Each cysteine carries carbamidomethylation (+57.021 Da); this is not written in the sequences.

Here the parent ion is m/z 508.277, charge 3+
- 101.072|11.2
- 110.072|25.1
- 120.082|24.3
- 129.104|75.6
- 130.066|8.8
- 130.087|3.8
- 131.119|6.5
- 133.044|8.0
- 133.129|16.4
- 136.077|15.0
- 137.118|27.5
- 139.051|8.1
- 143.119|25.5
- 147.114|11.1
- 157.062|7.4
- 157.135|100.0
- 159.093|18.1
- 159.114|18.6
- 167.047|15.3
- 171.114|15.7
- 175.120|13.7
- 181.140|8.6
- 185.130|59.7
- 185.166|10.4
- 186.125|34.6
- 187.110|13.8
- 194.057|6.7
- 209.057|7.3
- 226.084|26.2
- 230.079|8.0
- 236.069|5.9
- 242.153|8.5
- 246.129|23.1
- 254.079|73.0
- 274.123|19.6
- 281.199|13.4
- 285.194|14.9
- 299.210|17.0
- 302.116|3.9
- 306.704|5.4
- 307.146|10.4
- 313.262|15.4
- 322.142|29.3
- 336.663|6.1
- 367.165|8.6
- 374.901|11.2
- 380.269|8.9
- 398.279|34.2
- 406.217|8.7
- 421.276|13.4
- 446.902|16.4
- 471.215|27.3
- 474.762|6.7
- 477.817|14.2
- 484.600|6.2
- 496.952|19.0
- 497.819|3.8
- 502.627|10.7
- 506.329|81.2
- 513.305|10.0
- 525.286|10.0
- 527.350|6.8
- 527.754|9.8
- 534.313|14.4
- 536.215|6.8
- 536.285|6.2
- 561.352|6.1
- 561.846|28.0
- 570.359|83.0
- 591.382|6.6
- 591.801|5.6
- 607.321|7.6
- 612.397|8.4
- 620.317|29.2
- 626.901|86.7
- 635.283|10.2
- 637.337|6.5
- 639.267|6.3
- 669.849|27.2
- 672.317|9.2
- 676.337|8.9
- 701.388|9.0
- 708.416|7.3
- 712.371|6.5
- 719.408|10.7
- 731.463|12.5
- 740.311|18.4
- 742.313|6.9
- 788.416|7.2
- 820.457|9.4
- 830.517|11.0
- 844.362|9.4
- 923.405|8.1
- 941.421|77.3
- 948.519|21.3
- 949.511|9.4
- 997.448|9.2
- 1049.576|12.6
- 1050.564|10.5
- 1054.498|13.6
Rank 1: ALVGKLPGDHEVCK
Confidence: secure, 99%
Not ruled out: -
Formula: C66H111N19O20S; Monoisotopic mass: 1521.7973 Da; Share of listed intensity explained: 35%; Protein: Phosphatidylinositide phosphatase SAC2 (INPP5F, Q9Y2H2); Position in protein: 72-85; Organism: Homo sapiens; Order not fixed by the main ion series: G8-D9, H10-E11
Marked peaks:
ion	m/z
Imm-H	110.072
y1-H2O	129.104
y1-NH3	130.087
Imm-C(cam)	133.044
y1	147.114
a2	157.135
b2	185.130
int VGK	285.194
int GKL	299.210
y2	307.146
y5++	336.663
int LVGK	398.279
y3	406.217
y12+++	446.902
y8++	471.215
y13+++	484.600
y9++	527.754
int PGDHE	536.215
y10++	591.801
y11++	620.317
int PGDHEV	635.283
y12++	669.849
y5	672.317
y7	844.362
y8-H2O	923.405
y8	941.421
y9	1054.498

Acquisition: Origin (species): Homo sapiens. Sample conditions: extract: whole proteome; method: triplex SILAC (light/medium/heavy), basic reversed-phase fractionation, Q Exactive; silac mix: light lenalidomide 1 uM, medium lenalidomide 10 uM, heavy DMSO; fraction: 01. Digest: trypsin. Fragmentation mode: HCD.